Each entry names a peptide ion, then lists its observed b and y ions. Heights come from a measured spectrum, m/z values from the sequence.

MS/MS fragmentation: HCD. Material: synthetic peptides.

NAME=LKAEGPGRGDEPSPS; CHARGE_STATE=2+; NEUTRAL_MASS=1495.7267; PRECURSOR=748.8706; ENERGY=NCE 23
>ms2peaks
203.103(699) (y2)
242.186(330) (b2)
290.135(50) (y3)
313.223(100) (b3)
387.187(370) (y4)
442.266(290) (b4)
499.287(90) (b5)
516.230(170) (y5)
604.307(90) (b12++)
628.281(110) (y13++)
647.823(999) (b13++)
692.329(240) (y14++)
696.349(170) (b14++)
809.463(40) (b8)
981.511(230) (b10)
998.454(160) (y10)
1055.475(400) (y11)
1110.554(410) (b11)
1184.518(130) (y12)
1255.555(490) (y13)
1294.639(290) (b13)

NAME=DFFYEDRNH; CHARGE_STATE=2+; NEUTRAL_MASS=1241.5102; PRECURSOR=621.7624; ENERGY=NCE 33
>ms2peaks
156.077(999) (y1)
263.103(539) (b2)
270.120(40) (y2)
335.649(30) (y5++)
410.171(120) (b3)
417.180(150) (y6++)
426.221(140) (y3)
490.715(260) (y7++)
541.248(220) (y4)
564.249(80) (y8++)
670.290(410) (y5)
833.354(569) (y6)
973.405(20) (b7)
980.422(300) (y7)
1087.448(50) (b8)

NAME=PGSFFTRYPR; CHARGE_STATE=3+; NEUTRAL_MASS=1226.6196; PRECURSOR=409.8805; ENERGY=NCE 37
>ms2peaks
155.081(160) (b2)
175.119(380) (y1)
242.114(60) (b3)
272.172(270) (y2)
296.172(10) (y4++)
346.696(60) (y5++)
397.203(10) (b7++)
420.230(90) (y6++)
435.235(260) (y3)
493.764(110) (y7++)
537.280(210) (y8++)
565.791(999) (y9++)
692.384(30) (y5)
839.452(30) (y6)
956.462(30) (b8)

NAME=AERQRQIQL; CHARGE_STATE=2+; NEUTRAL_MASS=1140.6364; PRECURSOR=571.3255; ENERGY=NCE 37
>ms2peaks
132.102(230) (y1)
201.087(384) (b2)
260.160(230) (y2)
321.178(999) (b5++)
357.188(384) (b3)
385.207(692) (b6++)
441.749(384) (b7++)
471.286(768) (y7++)
485.247(230) (b4)
505.778(384) (b8++)
641.348(307) (b5)
657.404(230) (y5)
785.463(615) (y6)
882.490(154) (b7)

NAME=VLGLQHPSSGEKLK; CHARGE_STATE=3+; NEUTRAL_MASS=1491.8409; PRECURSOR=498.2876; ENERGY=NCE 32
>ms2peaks
147.113(100) (y1)
213.160(190) (b2)
259.171(20) (y4++)
260.197(90) (y2)
270.181(30) (b3)
388.292(50) (y3)
423.240(50) (y8++)
491.769(150) (y9++)
555.799(50) (y10++)
574.356(20) (y5)
612.341(50) (y11++)
640.852(999) (y12++)
661.388(40) (y6)
697.394(380) (y13++)
748.420(70) (y7)
845.473(769) (y8)
982.532(140) (y9)

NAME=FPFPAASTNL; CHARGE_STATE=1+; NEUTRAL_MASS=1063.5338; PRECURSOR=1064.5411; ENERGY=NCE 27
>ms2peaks
245.128(80) (b2)
392.197(80) (b3)
434.225(20) (y4)
489.250(50) (b4)
505.262(20) (y5)
560.287(170) (b5)
631.324(310) (b6)
673.352(999) (y7)
718.356(120) (b7)
819.404(90) (b8)
820.420(210) (y8)
917.473(110) (y9)
933.446(130) (b9)

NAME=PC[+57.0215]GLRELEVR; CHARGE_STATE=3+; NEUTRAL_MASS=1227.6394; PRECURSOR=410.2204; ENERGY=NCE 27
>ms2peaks
175.119(50) (y1)
258.091(40) (b2)
274.187(160) (y2)
401.233(10) (y6++)
403.230(20) (y3)
457.775(10) (y7++)
478.237(40) (b8++)
486.285(320) (y8++)
516.314(20) (y4)
566.301(999) (y9++)
645.357(20) (y5)

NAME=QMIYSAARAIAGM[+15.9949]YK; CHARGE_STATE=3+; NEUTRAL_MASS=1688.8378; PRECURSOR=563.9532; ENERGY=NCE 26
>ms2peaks
147.113(50) (y1)
260.106(80) (b2)
310.176(30) (y2)
373.190(40) (b3)
463.250(10) (y8++)
498.768(60) (y9++)
514.233(30) (y4)
534.287(200) (y10++)
577.803(739) (y11++)
585.270(80) (y5)
659.335(999) (y12++)
698.354(30) (y6)
715.877(559) (y13++)
781.397(80) (y14++)

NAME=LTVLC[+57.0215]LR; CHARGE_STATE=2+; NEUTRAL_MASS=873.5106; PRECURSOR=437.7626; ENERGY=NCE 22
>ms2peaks
175.119(20) (y1)
215.139(370) (b2)
288.203(20) (y2)
314.207(40) (b3)
330.697(120) (y5++)
381.221(40) (y6++)
427.292(20) (b4)
448.234(240) (y3)
561.318(519) (y4)
660.386(999) (y5)
761.434(320) (y6)

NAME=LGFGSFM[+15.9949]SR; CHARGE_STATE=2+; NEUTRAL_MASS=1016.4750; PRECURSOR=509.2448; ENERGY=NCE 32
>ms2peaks
171.113(170) (b2)
175.119(80) (y1)
262.151(60) (y2)
278.631(20) (y4++)
318.181(20) (b3)
322.147(40) (y5++)
375.203(20) (b4)
409.186(100) (y3)
424.192(110) (y7++)
556.255(210) (y4)
643.287(330) (y5)
700.308(999) (y6)
847.377(220) (y7)
904.398(589) (y8)

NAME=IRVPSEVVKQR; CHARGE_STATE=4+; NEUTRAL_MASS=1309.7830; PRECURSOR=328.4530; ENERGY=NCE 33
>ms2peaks
175.119(808) (y1)
216.140(59) (y3++)
265.674(103) (y4++)
270.192(999) (b2)
303.178(338) (y2)
315.208(118) (y5++)
369.261(426) (b3)
379.730(44) (y6++)
423.246(132) (y7++)
431.272(808) (y3)
471.772(44) (y8++)
530.341(867) (y4)
629.409(382) (y5)
758.452(147) (y6)
845.484(264) (y7)